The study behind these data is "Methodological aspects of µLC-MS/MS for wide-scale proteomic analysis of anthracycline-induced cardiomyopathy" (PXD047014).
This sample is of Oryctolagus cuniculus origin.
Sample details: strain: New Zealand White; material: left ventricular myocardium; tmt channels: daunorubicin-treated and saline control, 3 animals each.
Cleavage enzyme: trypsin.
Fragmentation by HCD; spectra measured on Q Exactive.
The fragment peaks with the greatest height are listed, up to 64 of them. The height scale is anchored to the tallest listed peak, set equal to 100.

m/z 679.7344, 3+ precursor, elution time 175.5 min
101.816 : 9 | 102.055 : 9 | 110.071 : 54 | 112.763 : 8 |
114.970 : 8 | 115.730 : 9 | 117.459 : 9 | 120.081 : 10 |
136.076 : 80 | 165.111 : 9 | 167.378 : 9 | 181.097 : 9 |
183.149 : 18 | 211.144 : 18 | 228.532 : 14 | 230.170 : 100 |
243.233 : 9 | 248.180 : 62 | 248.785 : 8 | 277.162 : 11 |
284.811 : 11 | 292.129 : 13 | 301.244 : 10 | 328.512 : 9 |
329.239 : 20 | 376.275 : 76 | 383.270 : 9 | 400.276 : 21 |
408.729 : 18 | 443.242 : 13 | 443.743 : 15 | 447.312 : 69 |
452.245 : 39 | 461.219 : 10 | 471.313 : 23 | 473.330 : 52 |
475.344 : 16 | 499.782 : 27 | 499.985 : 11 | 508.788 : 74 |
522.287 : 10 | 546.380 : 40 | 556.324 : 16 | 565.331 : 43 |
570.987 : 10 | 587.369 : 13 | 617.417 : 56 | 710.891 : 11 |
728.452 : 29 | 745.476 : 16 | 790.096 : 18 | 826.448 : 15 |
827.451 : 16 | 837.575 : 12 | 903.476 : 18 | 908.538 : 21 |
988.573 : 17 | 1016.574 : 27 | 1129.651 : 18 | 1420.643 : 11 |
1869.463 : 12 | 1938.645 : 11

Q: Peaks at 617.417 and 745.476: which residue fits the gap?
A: The match is glutamine (Q): gap 128.059, residue mass 128.059.

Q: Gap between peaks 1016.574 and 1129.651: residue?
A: Gap of 113.077 observed, consistent with residue mass 113.084 for leucine or isoleucine (L/I).

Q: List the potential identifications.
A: {"(tmt)-RGSNATSLLYQAVAK(tmt)": 0.99}

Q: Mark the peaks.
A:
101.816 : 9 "?" | 102.055 : 9 "?" | 110.071 : 54 "?" | 112.763 : 8 "?" |
114.970 : 8 "?" | 115.730 : 9 "?" | 117.459 : 9 "?" | 120.081 : 10 "?" |
136.076 : 80 "Imm-Y" | 165.111 : 9 "?" | 167.378 : 9 "?" | 181.097 : 9 "?" |
183.149 : 18 "?" | 211.144 : 18 "?" | 228.532 : 14 "?" | 230.170 : 100 "tag ion" |
243.233 : 9 "?" | 248.180 : 62 "?" | 248.785 : 8 "?" | 277.162 : 11 "?" |
284.811 : 11 "?" | 292.129 : 13 "internal YQ" | 301.244 : 10 "?" | 328.512 : 9 "?" |
329.239 : 20 "?" | 376.275 : 76 "y1" | 383.270 : 9 "?" | 400.276 : 21 "?" |
408.729 : 18 "b6^2" | 443.242 : 13 "b7-H2O^2" | 443.743 : 15 "?" | 447.312 : 69 "y2" |
452.245 : 39 "b7^2" | 461.219 : 10 "?" | 471.313 : 23 "?" | 473.330 : 52 "?" |
475.344 : 16 "?" | 499.782 : 27 "b8-H2O^2" | 499.985 : 11 "?" | 508.788 : 74 "b8^2" |
522.287 : 10 "?" | 546.380 : 40 "y3" | 556.324 : 16 "b9-H2O^2" | 565.331 : 43 "b9^2" |
570.987 : 10 "?" | 587.369 : 13 "?" | 617.417 : 56 "y4" | 710.891 : 11 "b11^2" |
728.452 : 29 "y5-NH3" | 745.476 : 16 "y5" | 790.096 : 18 "?" | 826.448 : 15 "?" |
827.451 : 16 "?" | 837.575 : 12 "?" | 903.476 : 18 "b7" | 908.538 : 21 "y6" |
988.573 : 17 "a8" | 1016.574 : 27 "b8" | 1129.651 : 18 "b9" | 1420.643 : 11 "?" |
1869.463 : 12 "?" | 1938.645 : 11 "?"

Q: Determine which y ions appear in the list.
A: y1, y2, y3, y4, y5 and y6.

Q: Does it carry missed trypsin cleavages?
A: No cut occurred after R1, so the count is 1.

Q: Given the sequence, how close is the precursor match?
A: Computed m/z 679.7334, giving +1.4 ppm error.